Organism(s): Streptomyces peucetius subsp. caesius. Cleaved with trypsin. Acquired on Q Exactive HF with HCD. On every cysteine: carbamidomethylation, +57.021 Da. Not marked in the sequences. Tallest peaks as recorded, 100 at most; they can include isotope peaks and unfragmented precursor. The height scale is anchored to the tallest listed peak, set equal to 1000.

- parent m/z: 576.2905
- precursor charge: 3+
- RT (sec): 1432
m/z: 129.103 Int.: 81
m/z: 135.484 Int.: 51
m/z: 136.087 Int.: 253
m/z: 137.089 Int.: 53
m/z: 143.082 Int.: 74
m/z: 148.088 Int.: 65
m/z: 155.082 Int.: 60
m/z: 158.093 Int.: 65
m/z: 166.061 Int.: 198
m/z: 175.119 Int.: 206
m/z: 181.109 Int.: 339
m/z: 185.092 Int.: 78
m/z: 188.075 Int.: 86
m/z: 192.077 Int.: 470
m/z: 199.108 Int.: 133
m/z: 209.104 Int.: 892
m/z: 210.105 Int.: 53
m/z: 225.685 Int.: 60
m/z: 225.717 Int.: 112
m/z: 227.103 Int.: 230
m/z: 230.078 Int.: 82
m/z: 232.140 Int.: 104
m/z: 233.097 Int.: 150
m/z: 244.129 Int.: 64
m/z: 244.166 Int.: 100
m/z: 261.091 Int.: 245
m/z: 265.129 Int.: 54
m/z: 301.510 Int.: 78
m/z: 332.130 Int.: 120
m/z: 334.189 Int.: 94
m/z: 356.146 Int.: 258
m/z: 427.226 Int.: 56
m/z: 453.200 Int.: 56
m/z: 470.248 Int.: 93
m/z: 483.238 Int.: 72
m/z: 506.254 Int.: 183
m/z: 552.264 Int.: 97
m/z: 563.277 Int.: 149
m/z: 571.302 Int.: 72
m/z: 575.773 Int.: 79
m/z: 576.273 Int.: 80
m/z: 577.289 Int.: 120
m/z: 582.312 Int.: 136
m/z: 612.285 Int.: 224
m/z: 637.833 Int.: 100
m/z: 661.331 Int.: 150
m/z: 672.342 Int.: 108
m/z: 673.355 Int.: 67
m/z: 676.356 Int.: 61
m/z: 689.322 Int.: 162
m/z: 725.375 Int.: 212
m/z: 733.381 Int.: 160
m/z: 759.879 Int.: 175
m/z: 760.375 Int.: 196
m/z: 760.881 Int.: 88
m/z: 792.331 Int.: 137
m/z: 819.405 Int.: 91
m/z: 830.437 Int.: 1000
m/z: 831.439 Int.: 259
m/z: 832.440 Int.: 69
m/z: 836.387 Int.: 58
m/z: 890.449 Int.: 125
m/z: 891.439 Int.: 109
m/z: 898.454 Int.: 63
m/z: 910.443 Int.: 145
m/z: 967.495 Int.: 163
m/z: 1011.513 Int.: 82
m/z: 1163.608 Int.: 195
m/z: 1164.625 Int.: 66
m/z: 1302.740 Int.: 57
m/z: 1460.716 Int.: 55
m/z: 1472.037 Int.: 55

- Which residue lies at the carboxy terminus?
  R = arginine.

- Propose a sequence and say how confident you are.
  AHPEEPVHPGIGTTER
Estimated probability: 0.99

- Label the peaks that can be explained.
  830.44 = y8; 209.10 = b2; 181.11 = a2; 831.44 = y8 isotope; 356.15 = int(PEE); 227.10 = int(PE); 175.12 = y1; 760.38 = b7; 1163.61 = y11; 506.25 = y4; 759.88 = y14++; 967.50 = y9; 689.32 = int(PEEPVH); 733.38 = y7; 563.28 = y5; 582.31 = y11++; 199.11 = int(PE-CO); 637.83 = y12-H2O++; 552.26 = int(PEEPV); 334.19 = int(PVH); 819.41 = y15-H2O++; 832.44 = y8 2nd isotope; 158.09 = y1-NH3; 676.36 = y6; 155.08 = int(PG); 453.20 = int(PEEP); 210.11 = b2 isotope

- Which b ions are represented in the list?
  b2 and b7.

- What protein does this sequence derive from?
  Sugar phosphate isomerase/epimerase (OGH68_12450, A0ABY6I5U6), residues 34 to 49.

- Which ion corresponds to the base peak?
  m/z 830.437 is due to y8, that is, the last 8 residues (PGIGTTER), charge 1+.

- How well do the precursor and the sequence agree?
  m/z (calc) = 576.2884; error = +3.6 ppm.